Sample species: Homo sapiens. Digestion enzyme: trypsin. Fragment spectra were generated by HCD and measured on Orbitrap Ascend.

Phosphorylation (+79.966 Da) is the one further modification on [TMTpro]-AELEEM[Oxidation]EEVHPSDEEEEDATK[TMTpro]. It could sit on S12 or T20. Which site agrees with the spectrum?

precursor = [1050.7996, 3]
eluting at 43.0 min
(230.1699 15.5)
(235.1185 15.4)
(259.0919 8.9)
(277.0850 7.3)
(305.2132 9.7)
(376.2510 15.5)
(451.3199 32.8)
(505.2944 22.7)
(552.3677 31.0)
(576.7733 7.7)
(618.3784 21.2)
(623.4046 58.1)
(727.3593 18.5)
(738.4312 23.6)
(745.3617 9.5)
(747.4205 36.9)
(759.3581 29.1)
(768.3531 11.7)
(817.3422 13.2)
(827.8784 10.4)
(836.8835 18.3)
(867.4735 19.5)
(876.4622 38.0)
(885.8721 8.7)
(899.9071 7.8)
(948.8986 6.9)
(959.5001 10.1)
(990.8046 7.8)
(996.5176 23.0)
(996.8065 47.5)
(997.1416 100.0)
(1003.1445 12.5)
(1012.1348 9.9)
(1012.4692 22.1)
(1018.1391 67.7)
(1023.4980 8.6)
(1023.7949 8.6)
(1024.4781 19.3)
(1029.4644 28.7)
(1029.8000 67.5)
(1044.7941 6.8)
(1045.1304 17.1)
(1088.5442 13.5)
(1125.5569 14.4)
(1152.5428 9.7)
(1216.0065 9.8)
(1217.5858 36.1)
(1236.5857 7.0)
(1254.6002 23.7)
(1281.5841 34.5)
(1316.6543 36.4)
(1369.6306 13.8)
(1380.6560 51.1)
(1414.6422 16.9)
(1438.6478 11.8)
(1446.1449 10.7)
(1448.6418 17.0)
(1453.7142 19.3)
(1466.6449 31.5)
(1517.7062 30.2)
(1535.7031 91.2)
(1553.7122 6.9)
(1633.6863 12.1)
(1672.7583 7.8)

With the modification on S12 there is a fit to y2+ at 552.3677, y3+ at 623.4046 and y8+ at 1254.6002; with it on T20 there is not. The modified residue is S12: [TMTpro]-AELEEM[Oxidation]EEVHPS[Phospho]DEEEEDATK[TMTpro].

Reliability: 0.99
Peak identities: 235.12 -> int(HP) | 259.09 -> int(EE) | 277.09 -> int(EM[Oxidation]) | 305.21 -> cleaved tag | 376.25 -> b1+ | 451.32 -> y1+ | 505.29 -> b2+ | 552.37 -> y2+ | 618.38 -> b3+ | 623.40 -> y3+ | 738.43 -> y4+ | 747.42 -> b4+ | 759.36 -> b10++ | 768.35 -> y11-H3PO4++ | 817.34 -> y11++ | 836.88 -> y12-H3PO4++ | 867.47 -> y5+ | 876.46 -> b5+ | 885.87 -> y12++ | 899.91 -> b13-H3PO4++ | 948.90 -> b13++ | 959.50 -> b6-CH4SO+ | 996.52 -> y6+ | 1018.14 -> precursor-H3PO4+++ | 1023.50 -> b6+ | 1029.46 -> precursor-CH4SO+++ | 1029.80 -> precursor-CH4SO+++ M+1 | 1044.79 -> precursor-H2O+++ | 1045.13 -> precursor-NH3+++ | 1088.54 -> b7-CH4SO+ | 1125.56 -> y7+ | 1152.54 -> b7+ | 1217.59 -> b8-CH4SO+ | 1236.59 -> y8-H2O+ | 1254.60 -> y8+ | 1281.58 -> b8+ | 1316.65 -> b9-CH4SO+ | 1369.63 -> y9+ | 1380.66 -> b9+ | 1438.65 -> y10-H3PO4+ | 1453.71 -> b10-CH4SO+ | 1517.71 -> b10+ | 1535.70 -> y11-H3PO4+ | 1633.69 -> y11+ | 1672.76 -> y12-H3PO4+